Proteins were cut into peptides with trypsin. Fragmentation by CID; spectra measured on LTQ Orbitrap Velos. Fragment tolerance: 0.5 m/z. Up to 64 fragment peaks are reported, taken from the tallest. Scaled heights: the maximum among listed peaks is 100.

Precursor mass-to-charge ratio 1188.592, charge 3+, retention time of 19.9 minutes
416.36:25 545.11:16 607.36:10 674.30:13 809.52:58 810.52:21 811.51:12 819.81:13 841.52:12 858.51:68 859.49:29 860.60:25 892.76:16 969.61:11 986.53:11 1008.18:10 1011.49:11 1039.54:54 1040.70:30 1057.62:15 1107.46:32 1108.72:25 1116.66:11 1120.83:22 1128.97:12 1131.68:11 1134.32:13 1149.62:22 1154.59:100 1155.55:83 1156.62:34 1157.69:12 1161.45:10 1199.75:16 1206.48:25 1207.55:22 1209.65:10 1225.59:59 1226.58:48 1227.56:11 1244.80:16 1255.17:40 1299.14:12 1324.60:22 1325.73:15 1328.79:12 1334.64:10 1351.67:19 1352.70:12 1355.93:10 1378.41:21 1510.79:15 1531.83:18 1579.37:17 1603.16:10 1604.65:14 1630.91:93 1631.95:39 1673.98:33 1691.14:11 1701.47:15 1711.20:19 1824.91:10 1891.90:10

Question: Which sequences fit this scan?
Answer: [iTRAQ8plex]-SQSSDTEQPSPTSGGGK[iTRAQ8plex]VAPAQPSEEGPSR [firm, 99%]

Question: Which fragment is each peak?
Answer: 416.36: y4, 545.11: y5 +E, 674.30: y6 +E, 858.51: y8 +PS, 986.53: y9 +Q, 1057.62: y10 +A, 1154.59: y11 +P, 1225.59: y12 +A, 1324.60: y13 +V, 1008.18: y18 2+, 1107.46: y20 2+ +PT, 1378.41: y25 2+, 607.36: b3 +[iTRAQ8plex]-SQS, 809.52: b5 +SD, 1039.54: b7 +TE, 1351.67: b10 +QPS, 1120.83: b17 2+, 1603.16: b27 2+, 1149.62: b8-H2O, 1334.64: b10-NH3, 1531.83: b12-H2O, 1011.49: a7, 810.52: b5 isotope, 859.49: y8 isotope, 1040.70: b7 isotope, 1155.55: y11 isotope, 1226.58: y12 isotope, 1325.73: y13 isotope, 1352.70: b10 isotope